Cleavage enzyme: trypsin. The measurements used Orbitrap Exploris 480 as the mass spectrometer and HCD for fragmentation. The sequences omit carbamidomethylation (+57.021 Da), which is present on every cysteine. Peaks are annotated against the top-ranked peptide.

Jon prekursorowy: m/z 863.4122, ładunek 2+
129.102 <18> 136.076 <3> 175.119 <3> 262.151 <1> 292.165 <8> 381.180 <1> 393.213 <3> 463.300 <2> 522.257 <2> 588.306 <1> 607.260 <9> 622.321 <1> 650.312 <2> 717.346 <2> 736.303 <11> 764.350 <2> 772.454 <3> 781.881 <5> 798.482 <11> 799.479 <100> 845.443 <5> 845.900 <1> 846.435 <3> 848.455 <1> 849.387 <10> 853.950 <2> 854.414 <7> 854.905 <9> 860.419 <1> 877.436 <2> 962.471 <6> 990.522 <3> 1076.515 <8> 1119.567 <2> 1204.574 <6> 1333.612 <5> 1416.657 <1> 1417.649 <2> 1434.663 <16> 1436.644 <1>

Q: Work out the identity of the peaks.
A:
175.119 y1
262.151 y2
607.260 y5
736.303 y6
849.387 y7
962.471 y8
1076.515 y9
1204.574 y10
1333.612 y11
1434.663 y12
781.881 y13++
292.165 b2
393.213 b3
522.257 b4
650.312 b5
764.350 b6
877.436 b7
990.522 b8
1119.567 b9
1416.657 y12-H2O
860.419 b7-NH3
622.321 a5
854.414 parent-H2O++
854.905 parent-NH3++
136.076 imm(Y)
1417.649 y12-H2O 13C

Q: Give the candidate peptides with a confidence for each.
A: YKTEQNLIEGCQSR
Confidence: 0.99